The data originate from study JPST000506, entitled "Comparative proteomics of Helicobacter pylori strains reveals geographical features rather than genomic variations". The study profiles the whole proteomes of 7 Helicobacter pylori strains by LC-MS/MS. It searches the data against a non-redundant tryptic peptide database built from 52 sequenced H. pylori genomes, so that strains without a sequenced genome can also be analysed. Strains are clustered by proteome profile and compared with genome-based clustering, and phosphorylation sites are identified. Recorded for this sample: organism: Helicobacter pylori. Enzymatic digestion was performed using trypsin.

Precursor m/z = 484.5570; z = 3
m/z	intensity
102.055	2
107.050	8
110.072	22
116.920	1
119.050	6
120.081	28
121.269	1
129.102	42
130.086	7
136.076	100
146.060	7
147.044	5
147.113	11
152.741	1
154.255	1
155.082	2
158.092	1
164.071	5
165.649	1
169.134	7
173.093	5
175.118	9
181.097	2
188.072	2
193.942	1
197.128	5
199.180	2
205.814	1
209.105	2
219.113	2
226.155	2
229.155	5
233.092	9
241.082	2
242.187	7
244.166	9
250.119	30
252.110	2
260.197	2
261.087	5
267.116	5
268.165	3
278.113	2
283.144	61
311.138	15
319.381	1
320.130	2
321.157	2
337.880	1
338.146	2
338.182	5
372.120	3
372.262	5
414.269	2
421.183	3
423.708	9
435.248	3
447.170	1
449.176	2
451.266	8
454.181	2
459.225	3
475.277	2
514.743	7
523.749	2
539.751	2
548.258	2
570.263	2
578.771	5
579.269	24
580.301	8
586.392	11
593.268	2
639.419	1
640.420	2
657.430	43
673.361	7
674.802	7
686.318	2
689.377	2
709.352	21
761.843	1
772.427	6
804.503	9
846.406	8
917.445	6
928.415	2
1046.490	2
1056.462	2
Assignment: NYQEAHEELYR
Certainty: very strong, 99%
Molecular formula: C63H90N18O22
Error: +1.0 ppm
Bond coverage: 8 of 10
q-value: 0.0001
Organism: Helicobacter pylori
Neutral mass: 1450.649 Da
Order not fixed by the main ion series: N1-Y2
Identified fragments: 175.118 = y1; 338.182 = y2; 451.266 = y3; 709.352 = y5; 846.406 = y6; 423.708 = y6 2+; 917.445 = y7; 459.225 = y7 2+; 1046.490 = y8; 523.749 = y8 2+; 278.113 = b2; 158.092 = y1-NH3; 321.157 = y2-NH3; 514.743 = y8-H2O 2+; 578.771 = y9-H2O 2+; 579.269 = y9-NH3 2+; 261.087 = b2-NH3; 250.119 = a2; 209.105 = internal-AH; 338.146 = internal-EAH; 102.055 = E immonium; 110.072 = H immonium; 136.076 = Y immonium